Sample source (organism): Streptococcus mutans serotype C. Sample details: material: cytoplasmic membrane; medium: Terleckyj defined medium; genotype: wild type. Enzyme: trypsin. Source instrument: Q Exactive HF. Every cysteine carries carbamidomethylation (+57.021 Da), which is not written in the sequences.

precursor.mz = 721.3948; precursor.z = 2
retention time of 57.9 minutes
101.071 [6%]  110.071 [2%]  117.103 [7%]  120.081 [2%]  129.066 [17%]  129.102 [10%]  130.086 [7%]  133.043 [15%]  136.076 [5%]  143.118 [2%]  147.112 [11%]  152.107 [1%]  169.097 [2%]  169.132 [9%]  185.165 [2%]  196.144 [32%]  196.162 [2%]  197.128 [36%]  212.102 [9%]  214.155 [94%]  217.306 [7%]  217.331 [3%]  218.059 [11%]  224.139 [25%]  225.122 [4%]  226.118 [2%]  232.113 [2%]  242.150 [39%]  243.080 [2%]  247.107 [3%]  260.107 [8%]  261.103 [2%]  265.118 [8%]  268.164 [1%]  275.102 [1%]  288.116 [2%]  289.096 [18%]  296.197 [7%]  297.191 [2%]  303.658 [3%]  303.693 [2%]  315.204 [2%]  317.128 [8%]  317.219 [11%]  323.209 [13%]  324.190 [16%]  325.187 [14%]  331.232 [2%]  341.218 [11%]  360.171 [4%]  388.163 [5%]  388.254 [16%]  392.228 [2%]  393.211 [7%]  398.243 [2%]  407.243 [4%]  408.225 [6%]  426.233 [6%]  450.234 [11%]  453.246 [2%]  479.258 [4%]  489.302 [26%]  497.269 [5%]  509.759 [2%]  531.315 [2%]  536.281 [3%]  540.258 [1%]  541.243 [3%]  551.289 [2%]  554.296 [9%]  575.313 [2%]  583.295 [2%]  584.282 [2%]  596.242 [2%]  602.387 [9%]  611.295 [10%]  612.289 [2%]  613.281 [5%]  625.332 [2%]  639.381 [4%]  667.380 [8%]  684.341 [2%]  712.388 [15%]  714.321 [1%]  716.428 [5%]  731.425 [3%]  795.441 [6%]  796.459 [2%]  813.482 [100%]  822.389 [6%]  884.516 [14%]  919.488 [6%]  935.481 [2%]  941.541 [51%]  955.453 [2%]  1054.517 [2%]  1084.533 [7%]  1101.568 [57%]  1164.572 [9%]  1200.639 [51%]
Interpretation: QIVCGAPNITAGIK
Match confidence: 0.99
Error: -0.6 ppm
Backbone bonds with an ion: 11 of 13
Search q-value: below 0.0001
Protein match: Phenylalanine--tRNA ligase beta subunit (pheT, Q8CWX2)
Position in protein: 75-88
Organism: Streptococcus mutans
Peaks accounted for:
  101.071 a1
  129.066 internal GA
  129.102 y1-H2O
  130.086 y1-NH3
  133.043 C(cam) immonium
  147.112 y1
  169.097 internal AP
  212.102 internal PN
  214.155 a2
  218.059 internal CG
  224.139 b2-H2O
  225.122 b2-NH3
  226.118 internal GAP
  232.113 internal VC-CO
  242.150 b2
  260.107 internal VC
  289.096 internal CGA
  317.128 internal VCG
  317.219 y3
  323.209 b3-H2O
  324.190 b3-NH3
  325.187 internal PNI
  341.218 b3
  388.163 internal VCGA
  388.254 y4
  398.243 y8-H2O++
  407.243 y8++
  426.233 internal PNIT
  489.302 y5
  497.269 internal PNITA
  540.258 b5-H2O
  541.243 b5-NH3
  551.289 y11++
  554.296 internal PNITAG
  602.387 y6
  611.295 b6-H2O
  712.388 p-H2O++
  716.428 y7
  796.459 y8-NH3
  813.482 y8
  822.389 b8-H2O
  884.516 y9
  935.481 b9-H2O
  941.541 y10
  1101.568 y11
  1164.572 b12-H2O
  1200.639 y12